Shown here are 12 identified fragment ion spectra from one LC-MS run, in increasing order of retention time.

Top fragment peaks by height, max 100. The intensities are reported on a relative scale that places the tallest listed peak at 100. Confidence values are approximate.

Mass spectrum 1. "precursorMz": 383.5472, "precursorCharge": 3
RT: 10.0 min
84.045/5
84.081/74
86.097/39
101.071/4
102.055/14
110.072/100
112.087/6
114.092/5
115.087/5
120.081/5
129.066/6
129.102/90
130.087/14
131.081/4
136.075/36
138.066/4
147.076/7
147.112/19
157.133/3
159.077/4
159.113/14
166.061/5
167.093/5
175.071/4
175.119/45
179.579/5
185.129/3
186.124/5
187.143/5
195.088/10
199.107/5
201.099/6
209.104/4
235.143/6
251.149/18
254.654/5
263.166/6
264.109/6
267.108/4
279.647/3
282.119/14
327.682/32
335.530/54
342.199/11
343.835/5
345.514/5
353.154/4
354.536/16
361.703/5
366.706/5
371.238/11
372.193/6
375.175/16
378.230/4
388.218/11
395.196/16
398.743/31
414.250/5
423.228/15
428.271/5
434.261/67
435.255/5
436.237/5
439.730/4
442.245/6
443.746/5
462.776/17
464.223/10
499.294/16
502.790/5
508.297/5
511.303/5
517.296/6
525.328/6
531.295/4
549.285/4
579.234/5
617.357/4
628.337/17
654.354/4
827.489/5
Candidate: SGHALSAPPRR
Confidence: almost certain, 99%
Next best: -
Mods: none
Precursor error: -1.1 ppm
Fragment ions: 110.072: H immonium | 434.261: y8^2 | 335.530: y9^3 | 175.119: y1 | 86.097: L/I immonium | 398.743: y7^2 | 354.536: y10^3 | 282.119: b3 | 342.199: y6^2 | 263.166: y4^2 | 112.087: R-17 immonium | 264.109: b3-18 | 525.328: y4 | 254.654: y4-17^2 | 502.790: y9^2 | 428.271: y3 | 508.297: y4-17 | 531.295: y10^2 | 353.154: b4

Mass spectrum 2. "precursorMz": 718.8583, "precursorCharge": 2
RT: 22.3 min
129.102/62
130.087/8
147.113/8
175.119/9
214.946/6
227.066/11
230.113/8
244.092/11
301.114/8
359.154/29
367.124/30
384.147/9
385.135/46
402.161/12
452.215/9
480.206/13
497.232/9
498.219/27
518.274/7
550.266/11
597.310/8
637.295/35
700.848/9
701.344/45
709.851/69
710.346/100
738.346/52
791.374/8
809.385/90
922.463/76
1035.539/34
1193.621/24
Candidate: QDGTLLATSC(+57.02)KDK
Confidence: almost certain, 99%
Next best: -
Mods: carbamidomethylation on C10
Precursor error: +3.0 ppm
Fragment ions: 710.346: p-17^2 | 809.385: y7 | 922.463: y8 | 709.851: p-18^2 | 129.102: y1-18 | 738.346: y6 | 385.135: b4-17 | 637.295: y5 | 1035.539: y9 | 498.219: b5-17 | 1193.621: y11 | 402.161: b4 | 550.266: y4 | 244.092: b2 | 227.066: b2-17 | 497.232: b5-18 | 384.147: b4-18 | 597.310: y11^2 | 301.114: b3 | 791.374: y7-18 | 130.087: y1-17 | 147.113: y1 | 518.274: y9^2

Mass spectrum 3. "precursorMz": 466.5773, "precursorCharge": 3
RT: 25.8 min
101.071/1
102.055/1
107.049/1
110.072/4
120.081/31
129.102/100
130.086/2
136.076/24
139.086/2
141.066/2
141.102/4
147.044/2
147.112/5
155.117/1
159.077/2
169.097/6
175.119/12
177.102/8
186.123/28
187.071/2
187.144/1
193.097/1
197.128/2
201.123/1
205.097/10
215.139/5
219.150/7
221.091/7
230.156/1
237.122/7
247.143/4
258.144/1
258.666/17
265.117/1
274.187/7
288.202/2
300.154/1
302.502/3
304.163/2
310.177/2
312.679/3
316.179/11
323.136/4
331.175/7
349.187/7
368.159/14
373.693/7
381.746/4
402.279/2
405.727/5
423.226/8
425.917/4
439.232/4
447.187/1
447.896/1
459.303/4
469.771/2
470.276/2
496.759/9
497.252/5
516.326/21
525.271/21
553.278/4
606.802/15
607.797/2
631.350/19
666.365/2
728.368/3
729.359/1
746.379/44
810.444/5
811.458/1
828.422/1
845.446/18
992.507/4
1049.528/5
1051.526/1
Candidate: GKYGFVDDGGKVR
Confidence: almost certain, 99%
Next best: -
Mods: none
Precursor error: +0.1 ppm
Fragment ions: 746.379: y7 | 120.081: F immonium | 186.123: b2 | 136.076: Y immonium | 516.326: y5 | 525.271: y10^2 | 631.350: y6 | 845.446: y8 | 258.666: y5^2 | 606.802: y11^2 | 368.159: internal YGF | 175.119: y1 | 316.179: y6^2 | 205.097: internal GF | 496.759: y9^2 | 423.226: y8^2 | 177.102: internal GF-28 | 373.693: y7^2 | 221.091: internal YG | 349.187: b3 | 274.187: y2 | 331.175: b3-18 | 219.150: internal FV-28 | 169.097: b2-17 | 1049.528: y10 | 247.143: internal FV | 992.507: y9 | 459.303: y4 | 553.278: b5 | 728.368: y7-18 | 304.163: internal GFV | 402.279: y3 | 230.156: y4^2 | 193.097: internal YG-28 | 828.422: y8-17

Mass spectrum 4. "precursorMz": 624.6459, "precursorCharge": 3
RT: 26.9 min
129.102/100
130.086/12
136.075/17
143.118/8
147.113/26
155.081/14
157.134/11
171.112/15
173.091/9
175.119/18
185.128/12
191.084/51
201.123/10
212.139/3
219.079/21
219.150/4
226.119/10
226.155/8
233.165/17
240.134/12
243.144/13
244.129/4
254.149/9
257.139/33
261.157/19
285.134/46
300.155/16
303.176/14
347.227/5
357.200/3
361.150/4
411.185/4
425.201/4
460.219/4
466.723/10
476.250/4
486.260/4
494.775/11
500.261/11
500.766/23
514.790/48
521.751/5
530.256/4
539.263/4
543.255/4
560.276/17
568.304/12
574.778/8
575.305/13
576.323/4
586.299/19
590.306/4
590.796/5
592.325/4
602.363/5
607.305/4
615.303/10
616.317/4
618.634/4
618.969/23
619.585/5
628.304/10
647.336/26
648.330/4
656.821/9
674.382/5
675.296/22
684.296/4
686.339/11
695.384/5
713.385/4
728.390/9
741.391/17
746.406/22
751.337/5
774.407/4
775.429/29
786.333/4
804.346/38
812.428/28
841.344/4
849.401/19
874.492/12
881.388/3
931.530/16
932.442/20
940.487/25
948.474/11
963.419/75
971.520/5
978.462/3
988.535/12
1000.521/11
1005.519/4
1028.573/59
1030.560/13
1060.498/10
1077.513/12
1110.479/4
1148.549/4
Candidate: DLRENLAQKEDQEQR
Confidence: almost certain, 99%
Next best: -
Mods: none
Precursor error: +1.4 ppm
Fragment ions: 804.346: y6 | 812.428: b7 | 940.487: b8 | 618.969: p-17^3 | 675.296: y5 | 932.442: y7 | 586.299: y14^3 | 849.401: b14^2 | 175.119: y1 | 741.391: b6 | 560.276: y4 | 303.176: y2 | 628.304: b5 | 201.123: a2 | 466.723: y7^2 | 1060.498: y8 | 656.821: b11^2 | 521.751: y8-18^2 | 590.796: b10-17^2 | 590.306: b10-18^2 | 786.333: y6-18 | 618.634: p-18^3 | 543.255: y4-17
Probably co-isolated: M(+15.99)APGVTVVNSQK, charge 2, m/z 623.83; its peaks: 147.113: y1 | 219.079: b2 | 674.382: y6 | 775.429: y7 | 874.492: y8 | 1028.573: y10

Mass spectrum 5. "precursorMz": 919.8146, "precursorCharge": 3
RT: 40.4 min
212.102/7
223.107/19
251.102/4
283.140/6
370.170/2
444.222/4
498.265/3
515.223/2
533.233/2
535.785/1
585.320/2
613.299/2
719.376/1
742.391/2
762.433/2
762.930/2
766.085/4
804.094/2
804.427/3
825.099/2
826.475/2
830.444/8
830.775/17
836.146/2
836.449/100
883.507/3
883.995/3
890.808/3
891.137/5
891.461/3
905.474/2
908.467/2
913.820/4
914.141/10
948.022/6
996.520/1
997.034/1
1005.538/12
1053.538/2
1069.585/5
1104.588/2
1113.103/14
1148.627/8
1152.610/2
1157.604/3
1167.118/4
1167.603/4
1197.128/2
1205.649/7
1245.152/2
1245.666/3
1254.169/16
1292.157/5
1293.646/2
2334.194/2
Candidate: SYPNASKDENKQLLVGAAIGTRPGDR
Confidence: almost certain, 99%
Next best: -
Mods: none
Precursor error: +0.5 ppm
Protein: Inosine-5'-monophosphate dehydrogenase (A0A7M7T9R4)
Fragment ions: 836.449: y24^3 | 223.107: a2 | 1254.169: y24^2 | 1113.103: y21^2 | 1005.538: y19^2 | 914.141: p-17^3 | 1148.627: y22^2 | 212.102: internal PN | 1205.649: y23^2 | 948.022: y18^2 | 283.140: internal PNA | 1069.585: y20^2 | 1292.157: b25^2 | 913.820: p-18^3 | 444.222: y4 | 251.102: b2 | 1245.666: y24-17^2 | 804.427: y23^3 13C | 883.507: y17^2 | 498.265: y10-18^2 | 1157.604: b22^2 | 370.170: internal PNAS | 762.930: y15^2 13C | 533.233: b5 | 908.467: b17^2 | 826.475: y16^2 | 804.094: y23^3 | 1104.588: y21-17^2 | 1053.538: y11-17 | 762.433: y15^2 | 1197.128: b23-18^2 | 515.223: b5-18 | 585.320: y12^2 | 1152.610: y12-17 | 1245.152: y24-18^2 | 535.785: y11^2 | 996.520: y10-17 | 997.034: y19-17^2

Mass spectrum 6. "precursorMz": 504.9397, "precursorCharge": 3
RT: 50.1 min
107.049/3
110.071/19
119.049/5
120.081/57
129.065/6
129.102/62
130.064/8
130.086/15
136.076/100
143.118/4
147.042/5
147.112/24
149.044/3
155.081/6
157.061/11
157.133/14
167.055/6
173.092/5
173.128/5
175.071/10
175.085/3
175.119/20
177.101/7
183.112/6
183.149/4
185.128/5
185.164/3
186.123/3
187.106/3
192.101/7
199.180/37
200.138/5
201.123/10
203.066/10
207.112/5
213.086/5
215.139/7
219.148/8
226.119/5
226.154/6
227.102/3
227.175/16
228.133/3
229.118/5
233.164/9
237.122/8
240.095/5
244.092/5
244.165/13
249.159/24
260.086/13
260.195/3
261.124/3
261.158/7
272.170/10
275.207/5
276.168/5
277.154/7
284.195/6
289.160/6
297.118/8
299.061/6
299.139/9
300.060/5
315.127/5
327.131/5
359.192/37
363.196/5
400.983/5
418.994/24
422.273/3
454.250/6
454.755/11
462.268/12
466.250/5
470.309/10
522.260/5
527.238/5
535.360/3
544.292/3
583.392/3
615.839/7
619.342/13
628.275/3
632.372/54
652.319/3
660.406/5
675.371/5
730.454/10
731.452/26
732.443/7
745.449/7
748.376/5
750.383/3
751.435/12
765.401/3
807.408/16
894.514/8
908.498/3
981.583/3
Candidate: YTQQQLSEIFKK
Confidence: almost certain, 99%
Next best: -
Mods: none
Precursor error: -0.7 ppm
Fragment ions: 136.076: Y immonium | 129.102: y1-18 | 120.081: F immonium | 147.112: y1 | 130.086: y1-17 | 751.435: y6 | 237.122: a2 | 615.839: y10-18^2 | 675.371: y11^2 | 275.207: y2 | 422.273: y3 | 535.360: y4

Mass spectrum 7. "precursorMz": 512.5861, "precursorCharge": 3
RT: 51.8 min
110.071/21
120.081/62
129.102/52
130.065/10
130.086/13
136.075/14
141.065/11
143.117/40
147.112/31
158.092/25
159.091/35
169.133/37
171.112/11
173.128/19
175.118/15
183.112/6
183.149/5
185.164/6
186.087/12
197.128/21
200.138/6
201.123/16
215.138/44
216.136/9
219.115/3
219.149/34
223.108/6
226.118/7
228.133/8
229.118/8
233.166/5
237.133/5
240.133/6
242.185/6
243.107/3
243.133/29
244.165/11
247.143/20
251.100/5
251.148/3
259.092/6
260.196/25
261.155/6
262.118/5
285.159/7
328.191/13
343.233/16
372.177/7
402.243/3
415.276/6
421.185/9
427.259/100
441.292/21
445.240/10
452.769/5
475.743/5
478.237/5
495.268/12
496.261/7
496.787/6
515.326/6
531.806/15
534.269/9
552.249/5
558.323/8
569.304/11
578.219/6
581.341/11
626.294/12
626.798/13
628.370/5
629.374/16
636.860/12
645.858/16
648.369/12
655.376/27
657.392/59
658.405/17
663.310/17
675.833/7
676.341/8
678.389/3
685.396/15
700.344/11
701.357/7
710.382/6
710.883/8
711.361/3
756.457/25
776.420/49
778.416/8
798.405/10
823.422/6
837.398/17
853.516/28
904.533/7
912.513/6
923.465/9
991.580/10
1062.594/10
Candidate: NAVDWIHMHGDLK
Confidence: almost certain, 99%
Next best: -
Mods: none
Precursor error: +0.9 ppm
Protein: Cytosolic purine 5'-nucleotidase (100121482, A0A7M7M201)
Fragment ions: 129.102: y1-18 | 159.091: W immonium | 147.112: y1 | 158.092: a2 | 260.196: y2 | 110.071: H immonium | 837.398: y7 | 130.086: y1-17 | 626.798: y10^2 13C | 626.294: y10^2 | 186.087: b2 | 569.304: y5 | 700.344: y6 | 675.833: y11^2 | 285.159: b3 | 242.185: y2-18 | 475.743: y8^2 | 711.361: y12^2
Probably co-isolated: LEEVASKFNLQVR, charge 3, m/z 511.62; its peaks: 175.118: y1 | 243.133: b2 | 372.177: b3 | 402.243: y3 | 515.326: y4 | 629.374: y5 | 904.533: y7

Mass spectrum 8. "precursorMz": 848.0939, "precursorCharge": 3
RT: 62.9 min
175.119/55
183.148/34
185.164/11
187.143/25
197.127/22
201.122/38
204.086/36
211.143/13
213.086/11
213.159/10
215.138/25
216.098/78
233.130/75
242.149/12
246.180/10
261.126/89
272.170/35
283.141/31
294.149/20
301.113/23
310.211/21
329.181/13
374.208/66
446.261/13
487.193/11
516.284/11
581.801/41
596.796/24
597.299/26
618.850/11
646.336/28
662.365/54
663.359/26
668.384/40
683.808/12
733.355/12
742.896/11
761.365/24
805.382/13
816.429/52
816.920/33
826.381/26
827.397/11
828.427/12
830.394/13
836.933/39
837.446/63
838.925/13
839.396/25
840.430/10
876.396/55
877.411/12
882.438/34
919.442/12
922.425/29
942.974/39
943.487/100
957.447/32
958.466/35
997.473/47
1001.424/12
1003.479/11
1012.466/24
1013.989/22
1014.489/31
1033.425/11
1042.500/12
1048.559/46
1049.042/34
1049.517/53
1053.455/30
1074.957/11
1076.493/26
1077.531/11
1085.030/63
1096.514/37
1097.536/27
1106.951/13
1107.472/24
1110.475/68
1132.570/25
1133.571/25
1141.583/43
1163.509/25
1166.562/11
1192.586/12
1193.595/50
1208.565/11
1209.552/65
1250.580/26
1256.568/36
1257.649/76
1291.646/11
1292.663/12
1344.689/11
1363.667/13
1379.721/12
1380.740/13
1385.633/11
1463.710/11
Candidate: M(+15.99)LIAAIASC(+57.02)NHSPDAQSTLVAEVK
Confidence: highly likely, 90%
Next best: -
Mods: oxidation on M1 and carbamidomethylation on C9
Precursor error: +1.2 ppm
Fragment ions: 261.126: b2 | 1257.649: y12 | 233.130: a2 | 374.208: b3 | 1085.030: y21^2 | 1049.517: y20^2 | 1141.583: y22^2 | 957.447: y18^2 | 1014.489: y19^2 13C | 1132.570: y22-18^2 | 1013.989: y19^2 | 197.127: b2-64 | 310.211: b3-64 | 446.261: y4 | 1344.689: y13 | 516.284: b5 | 246.180: y2

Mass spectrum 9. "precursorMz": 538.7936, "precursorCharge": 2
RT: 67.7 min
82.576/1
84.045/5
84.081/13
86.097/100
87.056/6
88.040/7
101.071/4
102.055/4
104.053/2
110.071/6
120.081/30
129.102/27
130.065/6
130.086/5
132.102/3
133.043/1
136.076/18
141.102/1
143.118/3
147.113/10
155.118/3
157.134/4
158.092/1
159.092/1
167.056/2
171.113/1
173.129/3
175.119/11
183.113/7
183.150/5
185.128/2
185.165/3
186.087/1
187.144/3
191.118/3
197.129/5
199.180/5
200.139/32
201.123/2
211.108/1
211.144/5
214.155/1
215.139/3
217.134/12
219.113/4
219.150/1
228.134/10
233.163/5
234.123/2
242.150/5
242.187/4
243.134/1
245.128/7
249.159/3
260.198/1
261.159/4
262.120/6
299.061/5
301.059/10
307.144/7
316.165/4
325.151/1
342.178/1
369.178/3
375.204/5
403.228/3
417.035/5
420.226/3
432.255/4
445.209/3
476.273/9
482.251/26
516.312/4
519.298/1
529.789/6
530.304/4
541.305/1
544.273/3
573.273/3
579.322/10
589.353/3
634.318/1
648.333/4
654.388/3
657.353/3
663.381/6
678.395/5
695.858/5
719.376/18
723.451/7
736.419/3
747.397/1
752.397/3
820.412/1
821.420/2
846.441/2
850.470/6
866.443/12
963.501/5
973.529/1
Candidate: IPFAEVLC(+57.02)K
Confidence: almost certain, 99%
Next best: -
Mods: carbamidomethylation on C8
Precursor error: -0.9 ppm
Protein: Amidophosphoribosyltransferase (100122121, A0A7M7HC93)
Fragment ions: 86.097: L/I immonium | 120.081: F immonium | 129.102: y1-18 | 482.251: y8^2 | 719.376: y6 | 84.081: K-17 immonium | 866.443: y7 | 147.113: y1 | 307.144: y2 | 529.789: p-18^2 | 130.086: y1-17 | 183.150: a2 | 963.501: y8 | 211.144: b2 | 84.045: E-18 immonium | 316.165: y5-17^2 | 102.055: E immonium | 648.333: y5 | 420.226: y3 | 657.353: b6 | 445.209: internal PFAE | 544.273: internal PFAEV | 133.043: C(cam) immonium | 519.298: y4

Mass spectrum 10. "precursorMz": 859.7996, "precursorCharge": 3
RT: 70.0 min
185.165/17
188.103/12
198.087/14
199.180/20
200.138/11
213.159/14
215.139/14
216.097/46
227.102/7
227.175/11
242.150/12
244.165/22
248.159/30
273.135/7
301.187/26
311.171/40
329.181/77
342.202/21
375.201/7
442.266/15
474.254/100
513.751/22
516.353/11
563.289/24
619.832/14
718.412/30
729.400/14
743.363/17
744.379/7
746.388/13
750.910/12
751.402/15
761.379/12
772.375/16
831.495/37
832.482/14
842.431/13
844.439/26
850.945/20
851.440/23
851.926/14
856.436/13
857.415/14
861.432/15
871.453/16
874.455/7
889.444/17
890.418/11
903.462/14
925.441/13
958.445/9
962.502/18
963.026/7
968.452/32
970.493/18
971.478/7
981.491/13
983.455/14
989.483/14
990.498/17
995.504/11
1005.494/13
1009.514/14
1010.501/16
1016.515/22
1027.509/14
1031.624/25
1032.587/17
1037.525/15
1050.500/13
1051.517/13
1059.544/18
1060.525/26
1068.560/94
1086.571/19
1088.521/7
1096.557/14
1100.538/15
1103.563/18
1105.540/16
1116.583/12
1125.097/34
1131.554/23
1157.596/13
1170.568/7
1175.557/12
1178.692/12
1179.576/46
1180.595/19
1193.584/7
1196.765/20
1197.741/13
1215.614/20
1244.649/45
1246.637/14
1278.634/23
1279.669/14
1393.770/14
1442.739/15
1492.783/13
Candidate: NTIIPDDKTSVNTFSIISDKLQK
Confidence: highly likely, 90%
Next best: -
Mods: none
Precursor error: +2.8 ppm
Protein: Neprilysin-2 (100115299, A0A7M7H5N6)
Fragment ions: 1068.560: y19^2 | 329.181: b3 | 216.097: b2 | 311.171: b3-18 | 831.495: y7 | 1125.097: y20^2 | 718.412: y6 | 301.187: a3 | 1031.624: y9 | 1086.571: b20-18^2 | 1059.544: y19-18^2 | 442.266: b4 | 198.087: b2-18 | 1393.770: y12 | 981.491: b9-17 | 1116.583: y20-17^2 | 1178.692: y10 | 188.103: a2 | 516.353: y4
Probably co-isolated: KFNLEELDAALPETK, charge 2, m/z 859.45; its peaks: 248.159: y2 | 474.254: y4 | 761.379: b6 | 844.439: y8 | 1060.525: b9 | 1215.614: y11 | 1244.649: b11 | 1442.739: y13

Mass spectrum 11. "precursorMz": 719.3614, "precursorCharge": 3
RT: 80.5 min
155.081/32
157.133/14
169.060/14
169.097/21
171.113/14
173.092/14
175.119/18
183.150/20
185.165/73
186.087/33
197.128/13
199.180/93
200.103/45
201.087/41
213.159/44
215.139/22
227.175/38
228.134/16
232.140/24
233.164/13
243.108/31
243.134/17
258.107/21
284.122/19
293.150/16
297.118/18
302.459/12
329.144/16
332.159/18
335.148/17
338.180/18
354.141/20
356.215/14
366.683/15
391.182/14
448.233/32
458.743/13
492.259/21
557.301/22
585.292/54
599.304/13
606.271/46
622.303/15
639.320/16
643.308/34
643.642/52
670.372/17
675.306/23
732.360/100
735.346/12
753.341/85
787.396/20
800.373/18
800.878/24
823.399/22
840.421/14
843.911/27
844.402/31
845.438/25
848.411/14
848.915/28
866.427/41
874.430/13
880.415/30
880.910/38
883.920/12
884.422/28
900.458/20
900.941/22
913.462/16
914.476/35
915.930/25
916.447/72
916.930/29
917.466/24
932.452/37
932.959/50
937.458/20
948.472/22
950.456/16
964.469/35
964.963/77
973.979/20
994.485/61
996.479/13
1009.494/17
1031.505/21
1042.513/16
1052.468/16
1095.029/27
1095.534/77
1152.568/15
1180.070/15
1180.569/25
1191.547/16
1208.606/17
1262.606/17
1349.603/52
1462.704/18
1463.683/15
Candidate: LVESSTPYALTGAIFSQDEK
Confidence: highly likely, 90%
Next best: -
Mods: none
Precursor error: -2.8 ppm
Protein: Multifunctional fusion protein (A0A7M7LJ07)
Fragment ions: 753.341: y6 | 1095.534: y10 | 185.165: a2 | 994.485: y9 | 606.271: y5 | 213.159: b2 | 866.427: y7 | 948.472: b9 | 937.458: y8 | 1262.606: y12-17 | 1208.606: y11 | 848.411: y7-18 | 391.182: y3 | 599.304: b6-18

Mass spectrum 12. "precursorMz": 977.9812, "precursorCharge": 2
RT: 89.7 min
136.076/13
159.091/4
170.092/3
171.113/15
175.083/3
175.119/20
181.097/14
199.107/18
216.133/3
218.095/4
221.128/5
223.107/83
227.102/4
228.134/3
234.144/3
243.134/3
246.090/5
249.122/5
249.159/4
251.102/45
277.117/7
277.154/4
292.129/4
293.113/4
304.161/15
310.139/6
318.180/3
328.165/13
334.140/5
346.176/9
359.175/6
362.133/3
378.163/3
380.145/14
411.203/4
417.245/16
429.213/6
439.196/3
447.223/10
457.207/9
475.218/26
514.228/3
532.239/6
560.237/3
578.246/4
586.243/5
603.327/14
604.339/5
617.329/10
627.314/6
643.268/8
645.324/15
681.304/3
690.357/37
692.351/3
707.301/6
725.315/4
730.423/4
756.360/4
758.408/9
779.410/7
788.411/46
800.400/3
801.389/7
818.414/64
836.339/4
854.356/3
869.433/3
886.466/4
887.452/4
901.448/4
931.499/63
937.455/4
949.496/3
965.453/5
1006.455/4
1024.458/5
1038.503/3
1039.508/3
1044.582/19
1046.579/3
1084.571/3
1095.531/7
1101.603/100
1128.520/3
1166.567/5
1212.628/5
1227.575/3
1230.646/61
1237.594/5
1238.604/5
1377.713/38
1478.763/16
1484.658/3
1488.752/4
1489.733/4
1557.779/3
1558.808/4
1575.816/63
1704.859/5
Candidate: SYEPTFEGLIQSWIER
Confidence: almost certain, 99%
Next best: -
Mods: none
Precursor error: +0.3 ppm
Protein: Dipeptidyl peptidase 3 (100117644, A0A7M7H393)
Fragment ions: 1101.603: y9 | 223.107: a2 | 818.414: y6 | 931.499: y7 | 1575.816: y13 | 1230.646: y10 | 788.411: y13^2 | 251.102: b2 | 1377.713: y11 | 690.357: y5 | 475.218: internal EPTF | 175.119: y1 | 1044.582: y8 | 199.107: internal PT | 417.245: y3 | 1478.763: y12 | 304.161: y2 | 645.324: internal PTFEGL | 171.113: internal GL | 603.327: y4 | 380.145: b3 | 181.097: internal PT-18 | 328.165: internal PTF-18 | 136.076: Y immonium | 447.223: internal FEGL | 346.176: internal PTF | 277.117: internal FE | 801.389: y6-17 | 779.410: y13-18^2 | 532.239: internal PTFEG | 429.213: internal WIE | 707.301: b6-18 | 249.122: internal TF | 334.140: internal FEG | 1212.628: y10-18 | 221.128: internal TF-28 | 1024.458: b9 | 1704.859: y14 | 227.102: internal EP | 836.339: b7-18 | 725.315: b6 | 1006.455: b9-18 | 159.091: W immonium | 578.246: b5 | 293.113: internal YE | 411.203: internal WIE-18 | 854.356: b7 | 800.400: y6-18 | 378.163: internal TFE | 560.237: b5-18 | 1084.571: y9-17 | 362.133: b3-18 | 243.134: internal IE

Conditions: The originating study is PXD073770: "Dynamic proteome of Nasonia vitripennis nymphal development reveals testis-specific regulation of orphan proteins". The origin of the sample is Nasonia vitripennis. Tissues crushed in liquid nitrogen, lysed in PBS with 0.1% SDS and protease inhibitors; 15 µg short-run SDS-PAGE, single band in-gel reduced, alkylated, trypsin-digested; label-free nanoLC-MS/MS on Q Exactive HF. Digestion protease: trypsin. The experiment used Q Exactive HF as its mass spectrometer.